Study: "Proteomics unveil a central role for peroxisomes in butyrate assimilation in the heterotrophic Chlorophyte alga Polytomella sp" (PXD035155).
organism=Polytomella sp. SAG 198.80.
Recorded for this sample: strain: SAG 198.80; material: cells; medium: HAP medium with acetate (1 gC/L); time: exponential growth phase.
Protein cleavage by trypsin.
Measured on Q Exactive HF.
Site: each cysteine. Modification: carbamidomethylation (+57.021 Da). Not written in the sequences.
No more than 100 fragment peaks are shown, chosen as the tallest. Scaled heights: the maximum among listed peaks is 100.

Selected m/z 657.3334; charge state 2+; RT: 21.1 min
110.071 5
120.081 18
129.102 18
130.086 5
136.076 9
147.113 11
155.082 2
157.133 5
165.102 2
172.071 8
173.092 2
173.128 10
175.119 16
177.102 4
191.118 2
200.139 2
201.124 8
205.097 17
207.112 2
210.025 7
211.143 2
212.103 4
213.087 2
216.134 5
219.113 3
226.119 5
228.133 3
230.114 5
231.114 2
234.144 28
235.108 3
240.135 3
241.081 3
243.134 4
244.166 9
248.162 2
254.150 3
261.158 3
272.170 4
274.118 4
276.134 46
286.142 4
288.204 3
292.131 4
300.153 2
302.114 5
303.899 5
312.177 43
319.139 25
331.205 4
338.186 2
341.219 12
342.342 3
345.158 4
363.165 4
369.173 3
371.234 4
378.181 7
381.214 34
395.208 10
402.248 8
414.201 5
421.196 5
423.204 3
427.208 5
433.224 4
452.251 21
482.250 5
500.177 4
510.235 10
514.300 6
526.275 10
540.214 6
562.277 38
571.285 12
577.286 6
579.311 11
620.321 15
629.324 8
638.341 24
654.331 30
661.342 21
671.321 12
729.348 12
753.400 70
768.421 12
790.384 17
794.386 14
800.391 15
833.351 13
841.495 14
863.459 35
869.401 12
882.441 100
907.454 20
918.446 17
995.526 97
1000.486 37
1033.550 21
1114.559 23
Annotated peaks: 175.12 -> y1 +R, 312.18 -> y2 +H, 427.21 -> y3 +D, 526.28 -> y4 +V, 654.33 -> y5 +Q, 753.40 -> y6 +V, 882.44 -> y7 +E, 995.53 -> y8 +L, 172.07 -> b2 +NG, 319.14 -> b3 +F, 302.11 -> b3-NH3, 110.07 -> imm H, 120.08 -> imm F
Rank 1: NGFLEVQVDHR, probability 99%
Molecular formula: C57H88N18O18
Precursor error: -0.1 ppm
Intensity explained: 34%
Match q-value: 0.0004
Precursor neutral mass: 1312.652 Da